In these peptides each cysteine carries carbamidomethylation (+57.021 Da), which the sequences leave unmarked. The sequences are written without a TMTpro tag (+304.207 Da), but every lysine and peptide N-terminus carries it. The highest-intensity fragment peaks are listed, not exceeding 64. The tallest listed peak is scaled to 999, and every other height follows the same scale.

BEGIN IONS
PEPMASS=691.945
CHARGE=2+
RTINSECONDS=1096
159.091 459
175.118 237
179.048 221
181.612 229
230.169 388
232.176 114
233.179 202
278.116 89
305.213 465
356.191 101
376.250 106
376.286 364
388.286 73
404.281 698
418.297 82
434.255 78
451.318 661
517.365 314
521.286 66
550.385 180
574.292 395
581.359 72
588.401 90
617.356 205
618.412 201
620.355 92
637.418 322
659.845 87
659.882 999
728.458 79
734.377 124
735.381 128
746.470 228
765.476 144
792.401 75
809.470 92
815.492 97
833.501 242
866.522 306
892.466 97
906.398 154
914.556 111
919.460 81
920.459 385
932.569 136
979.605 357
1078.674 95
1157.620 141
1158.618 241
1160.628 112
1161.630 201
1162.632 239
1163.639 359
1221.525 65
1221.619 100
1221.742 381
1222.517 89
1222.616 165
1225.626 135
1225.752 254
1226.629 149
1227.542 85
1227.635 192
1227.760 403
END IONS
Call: VLTQSVK
Match confidence: very strong, 99%
Close rivals: -
Mods: only the fixed ones | Formula: C50[13C]14H113N11[15N]4O17 | Share of listed intensity explained: 35% | Bonds covered: 6 of 6 | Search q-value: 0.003 | Neutral mass: 1381.875 Da | Peptide ends: one end was not made by the enzyme | Residues the ladder does not order: none
Annotation:
- whole tag, 305.213
- a1, 376.286
- b1, 404.281
- y1, 451.318
- b2, 517.365
- y2, 550.385
- b3, 618.412
- y3, 637.418
- b4-H2O, 728.458
- b4, 746.470
- y4, 765.476
- b5-H2O, 815.492
- b5, 833.501
- y5, 866.522
- b6-H2O, 914.556
- b6, 932.569
- y6, 979.605

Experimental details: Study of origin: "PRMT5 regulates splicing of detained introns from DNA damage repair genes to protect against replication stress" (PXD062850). Sample organism: Homo sapiens. The sample: material: Merkel cell carcinoma cells. Digestion was done with trypsin. Instrument = Orbitrap Eclipse; fragmentation = HCD.